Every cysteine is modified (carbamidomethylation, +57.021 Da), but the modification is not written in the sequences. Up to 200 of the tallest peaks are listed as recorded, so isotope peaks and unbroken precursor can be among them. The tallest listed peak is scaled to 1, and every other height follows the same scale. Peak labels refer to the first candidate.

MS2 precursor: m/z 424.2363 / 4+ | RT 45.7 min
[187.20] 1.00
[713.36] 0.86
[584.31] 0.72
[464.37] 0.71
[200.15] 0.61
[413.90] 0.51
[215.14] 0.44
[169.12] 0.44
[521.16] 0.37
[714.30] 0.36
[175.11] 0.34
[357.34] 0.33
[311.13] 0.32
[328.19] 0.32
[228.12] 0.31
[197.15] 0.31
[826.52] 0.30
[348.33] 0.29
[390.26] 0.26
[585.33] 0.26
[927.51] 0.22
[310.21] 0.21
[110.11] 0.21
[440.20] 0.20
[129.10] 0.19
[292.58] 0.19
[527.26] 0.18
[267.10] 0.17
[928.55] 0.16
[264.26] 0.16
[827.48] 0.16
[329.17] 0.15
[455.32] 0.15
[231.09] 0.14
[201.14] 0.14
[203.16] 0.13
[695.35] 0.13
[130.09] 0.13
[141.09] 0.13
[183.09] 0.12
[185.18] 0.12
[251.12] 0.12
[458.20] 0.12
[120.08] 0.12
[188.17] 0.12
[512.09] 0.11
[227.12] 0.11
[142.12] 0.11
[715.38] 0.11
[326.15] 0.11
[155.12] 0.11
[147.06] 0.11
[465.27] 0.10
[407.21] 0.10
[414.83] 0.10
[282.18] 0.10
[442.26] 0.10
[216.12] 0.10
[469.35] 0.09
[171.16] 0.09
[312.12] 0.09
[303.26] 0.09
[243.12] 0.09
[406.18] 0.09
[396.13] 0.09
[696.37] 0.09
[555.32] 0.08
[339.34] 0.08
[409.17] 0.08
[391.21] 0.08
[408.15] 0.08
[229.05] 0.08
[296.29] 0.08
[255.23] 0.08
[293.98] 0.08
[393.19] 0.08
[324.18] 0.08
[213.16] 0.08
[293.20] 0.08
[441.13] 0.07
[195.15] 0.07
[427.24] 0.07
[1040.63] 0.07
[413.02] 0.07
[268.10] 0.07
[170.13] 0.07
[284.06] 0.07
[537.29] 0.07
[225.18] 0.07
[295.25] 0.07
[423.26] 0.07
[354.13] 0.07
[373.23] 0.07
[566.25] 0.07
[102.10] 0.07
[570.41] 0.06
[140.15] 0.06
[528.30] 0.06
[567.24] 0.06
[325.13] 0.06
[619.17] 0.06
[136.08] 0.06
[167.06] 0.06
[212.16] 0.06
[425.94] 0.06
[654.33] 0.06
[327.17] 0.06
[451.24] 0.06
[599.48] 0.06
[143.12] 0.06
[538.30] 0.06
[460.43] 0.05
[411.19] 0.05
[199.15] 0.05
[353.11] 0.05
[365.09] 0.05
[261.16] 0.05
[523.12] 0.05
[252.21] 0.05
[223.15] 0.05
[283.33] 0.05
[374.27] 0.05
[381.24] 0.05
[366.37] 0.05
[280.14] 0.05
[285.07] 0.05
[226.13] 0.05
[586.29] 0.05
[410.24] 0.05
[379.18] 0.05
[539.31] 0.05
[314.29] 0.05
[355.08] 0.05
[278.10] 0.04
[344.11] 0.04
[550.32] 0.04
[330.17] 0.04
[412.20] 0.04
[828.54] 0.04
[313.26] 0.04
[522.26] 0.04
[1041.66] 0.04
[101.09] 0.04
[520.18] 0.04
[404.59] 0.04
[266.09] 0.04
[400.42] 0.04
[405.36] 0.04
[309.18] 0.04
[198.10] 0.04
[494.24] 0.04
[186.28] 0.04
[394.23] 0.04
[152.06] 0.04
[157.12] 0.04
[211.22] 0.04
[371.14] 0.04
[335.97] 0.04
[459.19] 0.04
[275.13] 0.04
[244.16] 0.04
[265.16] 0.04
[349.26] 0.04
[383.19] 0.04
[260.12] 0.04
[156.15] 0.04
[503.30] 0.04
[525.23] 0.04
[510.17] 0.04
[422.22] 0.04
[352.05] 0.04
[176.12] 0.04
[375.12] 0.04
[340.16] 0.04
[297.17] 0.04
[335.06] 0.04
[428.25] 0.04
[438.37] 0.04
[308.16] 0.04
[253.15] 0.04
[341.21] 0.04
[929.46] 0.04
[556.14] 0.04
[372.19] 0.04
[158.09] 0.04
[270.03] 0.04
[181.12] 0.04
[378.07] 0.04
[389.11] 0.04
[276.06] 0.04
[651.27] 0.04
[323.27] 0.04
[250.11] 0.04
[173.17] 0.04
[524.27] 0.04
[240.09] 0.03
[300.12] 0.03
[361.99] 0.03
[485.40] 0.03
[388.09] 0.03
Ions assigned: y1 +R = 175.11, y2 +K = 303.26, y3 +S = 390.26, y4 +H = 527.26, y4^2+ = 264.26, y5 +G = 584.31, y6 +E = 713.36, y6^2+ = 357.34, y7 +L = 826.52, y7^2+ = 413.90, y8 +T = 927.51, y8^2+ = 464.37, y9 +I = 1040.63, y9^2+ = 521.16, b2 +NI = 228.12, b4 +TE = 458.20, b5 +P = 555.32, b6 +V = 654.33, y6-H2O = 695.35, b3-H2O = 311.13, b4-H2O = 440.20, a2 = 200.15, Imm-H = 110.11, y3 M+1 = 391.21, b4-H2O M+1 = 441.13, b4 M+1 = 459.19, y4 M+1 = 528.30, b5 M+1 = 556.14, y5 M+1 = 585.33, y6 M+1 = 714.30, y7 M+1 = 827.48, y8 M+1 = 928.55, y9 M+1 = 1041.66
Leading candidate: NITEPVITLEGHSKR (high)
Modified residues: none | Calculated monoisotopic mass: 1692.9159 Da | Matched intensity: 39% | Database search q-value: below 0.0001 | Taxon: Mus musculus | Neutral mass: 1692.916 Da

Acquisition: The sample under study is from Mus musculus. Protease: trypsin. MS2 resolution: low (0.5 m/z tolerance).